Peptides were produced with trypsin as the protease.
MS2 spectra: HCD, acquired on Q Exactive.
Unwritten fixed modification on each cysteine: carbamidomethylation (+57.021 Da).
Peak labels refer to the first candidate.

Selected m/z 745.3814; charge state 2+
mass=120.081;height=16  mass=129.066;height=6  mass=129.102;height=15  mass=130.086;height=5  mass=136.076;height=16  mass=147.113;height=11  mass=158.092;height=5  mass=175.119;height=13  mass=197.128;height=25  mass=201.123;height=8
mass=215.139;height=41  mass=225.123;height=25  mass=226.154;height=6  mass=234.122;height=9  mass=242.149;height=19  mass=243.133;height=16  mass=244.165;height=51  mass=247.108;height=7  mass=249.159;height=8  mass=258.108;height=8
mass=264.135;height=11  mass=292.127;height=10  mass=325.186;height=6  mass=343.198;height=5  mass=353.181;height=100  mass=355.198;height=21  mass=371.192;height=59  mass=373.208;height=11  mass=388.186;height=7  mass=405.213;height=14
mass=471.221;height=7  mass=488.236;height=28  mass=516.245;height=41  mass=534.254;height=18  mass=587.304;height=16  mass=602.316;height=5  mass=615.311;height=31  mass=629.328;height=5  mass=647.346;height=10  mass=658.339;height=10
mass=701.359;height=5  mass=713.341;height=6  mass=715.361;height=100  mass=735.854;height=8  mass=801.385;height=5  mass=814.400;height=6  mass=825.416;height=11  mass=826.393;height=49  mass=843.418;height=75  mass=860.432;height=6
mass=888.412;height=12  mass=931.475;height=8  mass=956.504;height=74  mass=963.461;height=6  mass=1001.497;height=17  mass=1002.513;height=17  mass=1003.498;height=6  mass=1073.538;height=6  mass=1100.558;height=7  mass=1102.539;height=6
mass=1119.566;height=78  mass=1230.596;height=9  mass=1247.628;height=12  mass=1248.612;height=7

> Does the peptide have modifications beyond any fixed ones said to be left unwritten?
The answer is no.

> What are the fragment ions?
  147.113 y1
  244.165 y2
  373.208 y3
  488.236 y4
  587.304 y5
  658.339 y6
  715.361 y7
  843.418 y8
  956.504 y9
  1119.566 y10
  1247.628 y11
  243.133 b2
  371.192 b3
  534.254 b4
  129.102 y1-H2O
  130.086 y1-NH3
  226.154 y2-H2O
  355.198 y3-H2O
  825.416 y8-H2O
  826.393 y8-NH3
  1102.539 y10-NH3
  1230.596 y11-NH3
  615.311 y11-H2O++
  225.123 b2-H2O
  353.181 b3-H2O
  516.245 b4-H2O
  629.328 b5-H2O
  215.139 a2
  343.198 a3
  129.066 GA internal
  242.149 LQ internal
  264.135 QY-CO internal
  292.127 QY internal
  405.213 LQY internal
  136.076 imm(Y)

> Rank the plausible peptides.
ELQYLQGAVDEPK
Confidence: very high, 99%